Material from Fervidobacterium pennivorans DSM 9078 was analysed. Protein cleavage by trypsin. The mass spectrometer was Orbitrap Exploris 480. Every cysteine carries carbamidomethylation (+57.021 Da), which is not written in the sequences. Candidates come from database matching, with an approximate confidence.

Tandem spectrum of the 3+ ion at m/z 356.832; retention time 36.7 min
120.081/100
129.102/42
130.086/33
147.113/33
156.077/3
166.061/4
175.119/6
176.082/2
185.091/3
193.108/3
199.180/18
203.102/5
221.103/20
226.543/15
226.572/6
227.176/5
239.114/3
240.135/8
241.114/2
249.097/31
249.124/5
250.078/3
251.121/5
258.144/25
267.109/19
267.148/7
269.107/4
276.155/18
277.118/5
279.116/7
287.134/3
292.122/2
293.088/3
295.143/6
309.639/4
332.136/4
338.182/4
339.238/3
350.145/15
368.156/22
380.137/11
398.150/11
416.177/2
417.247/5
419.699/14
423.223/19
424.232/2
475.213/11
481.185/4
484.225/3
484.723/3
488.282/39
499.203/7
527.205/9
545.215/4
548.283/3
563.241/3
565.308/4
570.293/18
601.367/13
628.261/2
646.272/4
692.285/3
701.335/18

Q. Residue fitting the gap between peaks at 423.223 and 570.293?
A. The peaks are 147.070 apart, matching phenylalanine (F) with residue mass 147.068.

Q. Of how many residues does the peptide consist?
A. 8 residues in total.

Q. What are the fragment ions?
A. 147.113 y1+ +K | 276.155 y2+ +E | 423.223 y3+ +F | 570.293 y4+ +F | 701.335 y5+ +M | 419.699 y6++ +H | 484.225 y7++ +E | 368.156 b3+ +TEH | 499.203 b4+ +M | 646.272 b5+ +F | 129.102 y1-H2O+ | 130.086 y1-NH3+ | 258.144 y2-H2O+ | 475.213 y7-H2O++ | 350.145 b3-H2O+ | 481.185 b4-H2O+ | 628.261 b5-H2O+ | 203.102 a2+ | 239.114 int. EH-CO | 249.097 int. EH-H2O | 249.124 int. FE-CO | 251.121 int. MF-CO | 267.109 int. EH | 267.148 int. FF-CO | 269.107 int. HM | 277.118 int. FE | 279.116 int. MF | 295.143 int. FF | 380.137 int. EHM-H2O | 398.150 int. EHM | 416.177 int. HMF | 545.215 int. EHMF | 563.241 int. HMFF | 120.081 imm F | 484.723 y7++ isotope

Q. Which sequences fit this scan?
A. TEHMFFEK
P(correct): 99%

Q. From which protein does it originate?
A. Pyruvate, phosphate dikinase (Ferpe_0884, H9UBV4), residues 568 to 575.

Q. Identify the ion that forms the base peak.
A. mz=120.081; ion=imm F; description=the immonium ion of phenylalanine